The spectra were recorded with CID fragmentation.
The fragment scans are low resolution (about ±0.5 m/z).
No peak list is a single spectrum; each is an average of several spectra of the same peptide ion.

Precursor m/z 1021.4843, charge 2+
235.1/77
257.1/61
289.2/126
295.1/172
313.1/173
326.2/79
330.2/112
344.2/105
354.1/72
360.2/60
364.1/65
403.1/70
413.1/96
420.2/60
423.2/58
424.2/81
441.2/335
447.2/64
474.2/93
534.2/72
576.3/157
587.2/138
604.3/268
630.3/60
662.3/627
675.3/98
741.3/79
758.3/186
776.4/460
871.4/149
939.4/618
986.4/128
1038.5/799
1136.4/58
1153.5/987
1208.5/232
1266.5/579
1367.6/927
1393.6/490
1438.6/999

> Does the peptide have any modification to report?
No, none to report.

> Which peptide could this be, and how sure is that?
PSQQYATLDVYNPFENR
Match confidence: near certain

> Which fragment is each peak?
m/z 289.2: y2
m/z 295.1: b3-18
m/z 313.1: b3
m/z 413.1: a4
m/z 423.2: b4-18
m/z 424.2: b4-17
m/z 441.2: b4
m/z 576.3: a5
m/z 587.2: b5-17
m/z 604.3: b5
m/z 662.3: y5
m/z 675.3: b6
m/z 758.3: b7-18 or y6-18
m/z 776.4: y6 or b7
m/z 871.4: b8-18
m/z 939.4: y7
m/z 986.4: b9-18
m/z 1038.5: y8
m/z 1136.4: y9-17
m/z 1153.5: y9
m/z 1266.5: y10 or b11
m/z 1367.6: y11
m/z 1438.6: y12

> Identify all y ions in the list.
y2, y5, y7, y8, y9, y11 and y12.

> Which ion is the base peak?
The m/z 1438.6 peak is y12, meaning the last 12 residues (ATLDVYNPFENR), charge 1+.

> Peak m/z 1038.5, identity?
The annotation at m/z 1038.5 is y8, which stands for the last 8 residues (VYNPFENR), charge 1+.